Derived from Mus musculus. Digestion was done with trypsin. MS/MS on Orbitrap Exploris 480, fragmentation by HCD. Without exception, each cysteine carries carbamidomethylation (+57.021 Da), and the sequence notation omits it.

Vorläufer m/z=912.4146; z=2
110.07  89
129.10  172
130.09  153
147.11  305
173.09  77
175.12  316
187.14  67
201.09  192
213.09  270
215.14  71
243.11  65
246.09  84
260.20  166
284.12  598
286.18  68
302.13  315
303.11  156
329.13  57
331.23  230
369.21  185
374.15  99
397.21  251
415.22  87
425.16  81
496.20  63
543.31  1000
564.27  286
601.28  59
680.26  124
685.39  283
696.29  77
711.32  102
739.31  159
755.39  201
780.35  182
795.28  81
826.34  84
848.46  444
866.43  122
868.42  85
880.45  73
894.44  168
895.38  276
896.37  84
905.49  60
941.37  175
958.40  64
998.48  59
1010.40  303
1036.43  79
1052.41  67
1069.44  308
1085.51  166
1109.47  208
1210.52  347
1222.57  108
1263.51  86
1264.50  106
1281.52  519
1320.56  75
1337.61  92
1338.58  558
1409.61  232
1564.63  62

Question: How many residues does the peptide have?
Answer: 17 residues.

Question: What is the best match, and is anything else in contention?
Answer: {"MNGALDHSDQPDPDAIK": "99%"}

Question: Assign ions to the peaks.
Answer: 110.07 [H immonium]; 129.10 [y1-H2O]; 130.09 [y1-NH3]; 147.11 [y1]; 243.11 [internal NGA]; 246.09 [b2]; 260.20 [y2]; 284.12 [internal PDA]; 303.11 [b3]; 331.23 [y3]; 374.15 [b4]; 397.21 [internal PDAI]; 425.16 [internal PDPD]; 496.20 [internal PDPDA]; 543.31 [y5]; 711.32 [a7]; 739.31 [b7]; 755.39 [y7]; 826.34 [b8]; 866.43 [y8-NH3]; 941.37 [b9]; 998.48 [y9]; 1052.41 [b10-NH3]; 1069.44 [b10]; 1085.51 [y10]; 1222.57 [y11]; 1263.51 [b12-H2O]; 1281.52 [b12]; 1320.56 [y12-NH3]; 1564.63 [b15]

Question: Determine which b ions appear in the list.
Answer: b2, b3, b4, b7, b8, b9, b10, b12 and b15.

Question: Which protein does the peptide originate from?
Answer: CUGBP Elav-like family member 2 (Celf2, Q9Z0H4), residues 25 to 41.

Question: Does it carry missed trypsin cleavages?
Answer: Count: 0.